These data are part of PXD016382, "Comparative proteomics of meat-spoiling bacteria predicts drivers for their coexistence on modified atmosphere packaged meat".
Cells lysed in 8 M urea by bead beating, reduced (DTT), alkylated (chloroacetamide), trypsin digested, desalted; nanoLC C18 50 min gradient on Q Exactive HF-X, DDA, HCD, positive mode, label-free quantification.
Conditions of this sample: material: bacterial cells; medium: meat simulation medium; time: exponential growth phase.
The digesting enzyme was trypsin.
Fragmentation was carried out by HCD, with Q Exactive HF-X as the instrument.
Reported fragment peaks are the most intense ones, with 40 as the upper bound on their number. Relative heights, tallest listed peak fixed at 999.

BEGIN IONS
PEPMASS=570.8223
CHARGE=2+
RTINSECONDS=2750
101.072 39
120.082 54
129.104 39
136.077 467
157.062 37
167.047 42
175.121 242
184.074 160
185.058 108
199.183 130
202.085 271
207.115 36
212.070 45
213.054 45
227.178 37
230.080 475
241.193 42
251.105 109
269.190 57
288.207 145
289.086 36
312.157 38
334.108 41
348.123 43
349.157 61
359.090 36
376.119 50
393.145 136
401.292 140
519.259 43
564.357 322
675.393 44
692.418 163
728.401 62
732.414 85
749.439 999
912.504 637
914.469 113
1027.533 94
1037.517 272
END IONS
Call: LIGEPN(deam)EVLR (confidence 65%); alternatively anything else (confidence 35%)
Observed mass: 1139.630 Da
What each peak is: {"y(1)": 175.12, "y(2)": 288.21, "a(2)": 199.18, "y(8)": 914.47, "y(6)": 728.40, "b(2)": 227.18}